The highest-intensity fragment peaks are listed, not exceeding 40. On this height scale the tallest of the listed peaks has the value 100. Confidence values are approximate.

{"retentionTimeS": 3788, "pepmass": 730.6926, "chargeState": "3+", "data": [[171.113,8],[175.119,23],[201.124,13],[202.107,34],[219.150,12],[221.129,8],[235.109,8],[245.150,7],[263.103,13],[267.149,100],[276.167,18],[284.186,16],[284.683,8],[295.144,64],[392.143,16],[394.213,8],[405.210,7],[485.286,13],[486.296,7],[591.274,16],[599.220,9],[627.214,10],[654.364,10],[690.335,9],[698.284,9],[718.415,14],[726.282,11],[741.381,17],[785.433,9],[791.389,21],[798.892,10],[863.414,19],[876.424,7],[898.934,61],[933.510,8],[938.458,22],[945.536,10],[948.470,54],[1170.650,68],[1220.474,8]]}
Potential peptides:
1. FFVAEDC[Propionamide]HPQNITLVETR [0.90]
PTMs: propionamide on C7; Molecular formula: C97H148N26O30S; Theoretical neutral mass: 2189.0575 Da; Intensity explained: 63%; Stretches of unproven order: P9-Q10, N11-I12, T13-V15
Fragment matches: {"171.113": "VA internal", "175.119": "y1", "267.149": "a2", "276.167": "y2", "295.144": "b2", "394.213": "b3", "405.210": "y3", "654.364": "y11(2+)", "718.415": "y6", "741.381": "y12(2+)", "798.892": "y13(2+)", "863.414": "y14(2+)", "898.934": "y15(2+)", "945.536": "y8", "948.470": "y16(2+)", "1170.650": "y10"}

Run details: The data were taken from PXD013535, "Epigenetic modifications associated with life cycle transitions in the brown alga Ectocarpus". Species of origin: Ectocarpus siliculosus. Experimental condition: strain: Ec32; material: histones from isolated nuclei; extract: acid-extracted histones, SDS-PAGE gel band, protease digest. Cleavage enzyme: trypsin. Note that the data were acquired on Q Exactive HF-X with HCD fragmentation.